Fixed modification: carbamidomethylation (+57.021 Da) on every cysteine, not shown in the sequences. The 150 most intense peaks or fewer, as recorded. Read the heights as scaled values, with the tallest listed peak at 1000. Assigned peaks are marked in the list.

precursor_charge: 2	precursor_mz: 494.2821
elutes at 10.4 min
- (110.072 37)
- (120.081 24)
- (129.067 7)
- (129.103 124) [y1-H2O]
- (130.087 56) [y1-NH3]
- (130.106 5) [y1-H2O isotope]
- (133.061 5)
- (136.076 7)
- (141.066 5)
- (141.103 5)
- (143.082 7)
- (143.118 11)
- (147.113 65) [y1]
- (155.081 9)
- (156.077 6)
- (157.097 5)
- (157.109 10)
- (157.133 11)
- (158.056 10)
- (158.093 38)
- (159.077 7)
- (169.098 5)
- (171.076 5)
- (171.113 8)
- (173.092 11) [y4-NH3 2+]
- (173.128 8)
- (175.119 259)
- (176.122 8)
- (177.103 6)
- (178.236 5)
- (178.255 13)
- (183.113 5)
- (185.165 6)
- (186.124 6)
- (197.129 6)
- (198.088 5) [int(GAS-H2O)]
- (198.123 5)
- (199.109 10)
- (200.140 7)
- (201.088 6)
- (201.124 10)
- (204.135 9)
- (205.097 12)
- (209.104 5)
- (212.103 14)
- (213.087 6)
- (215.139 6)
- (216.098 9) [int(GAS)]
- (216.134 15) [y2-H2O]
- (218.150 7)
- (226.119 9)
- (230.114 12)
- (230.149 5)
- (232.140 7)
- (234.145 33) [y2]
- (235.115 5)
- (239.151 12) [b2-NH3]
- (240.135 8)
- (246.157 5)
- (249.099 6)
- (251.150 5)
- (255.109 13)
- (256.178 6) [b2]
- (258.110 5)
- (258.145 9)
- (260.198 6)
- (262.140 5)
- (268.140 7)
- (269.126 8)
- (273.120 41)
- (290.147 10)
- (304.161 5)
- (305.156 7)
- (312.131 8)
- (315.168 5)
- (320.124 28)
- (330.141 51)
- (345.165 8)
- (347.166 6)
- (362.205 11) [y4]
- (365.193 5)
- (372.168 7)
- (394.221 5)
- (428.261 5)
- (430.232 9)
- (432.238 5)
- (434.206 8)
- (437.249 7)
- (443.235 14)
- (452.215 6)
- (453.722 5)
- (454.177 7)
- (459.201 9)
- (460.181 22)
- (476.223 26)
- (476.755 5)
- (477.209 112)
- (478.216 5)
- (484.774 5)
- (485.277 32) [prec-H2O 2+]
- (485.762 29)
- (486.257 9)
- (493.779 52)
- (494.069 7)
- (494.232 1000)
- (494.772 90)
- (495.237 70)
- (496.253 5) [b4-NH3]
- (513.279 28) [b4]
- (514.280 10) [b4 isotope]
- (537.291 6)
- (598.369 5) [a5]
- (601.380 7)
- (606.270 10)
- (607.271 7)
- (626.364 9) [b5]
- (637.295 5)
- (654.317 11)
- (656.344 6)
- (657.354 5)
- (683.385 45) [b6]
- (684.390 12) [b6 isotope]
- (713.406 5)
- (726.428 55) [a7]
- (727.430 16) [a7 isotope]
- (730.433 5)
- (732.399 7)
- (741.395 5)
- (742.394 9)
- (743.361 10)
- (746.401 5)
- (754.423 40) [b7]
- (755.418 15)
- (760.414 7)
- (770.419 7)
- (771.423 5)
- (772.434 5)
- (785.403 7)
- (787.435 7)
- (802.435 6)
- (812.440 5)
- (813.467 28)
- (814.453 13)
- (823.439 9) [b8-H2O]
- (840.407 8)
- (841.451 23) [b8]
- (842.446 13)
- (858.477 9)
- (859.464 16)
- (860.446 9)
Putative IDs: {"VRQEIGASK": "99%"}
Modifications: none | Elemental formula: C41H74N14O14 | Calculated monoisotopic mass: 986.5509 Da | Precursor mass error: -1.3 ppm | Cleavages seen: 6 of 8 | Order taken from the database: V1-R2, Q3-E4

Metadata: Organism of origin: Moorella thermoacetica ATCC 39073. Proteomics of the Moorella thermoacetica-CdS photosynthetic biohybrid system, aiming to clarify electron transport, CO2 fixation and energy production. For digestion, trypsin was used. The mass spectrometer used was Orbitrap Fusion Lumos, with HCD as the fragmentation method.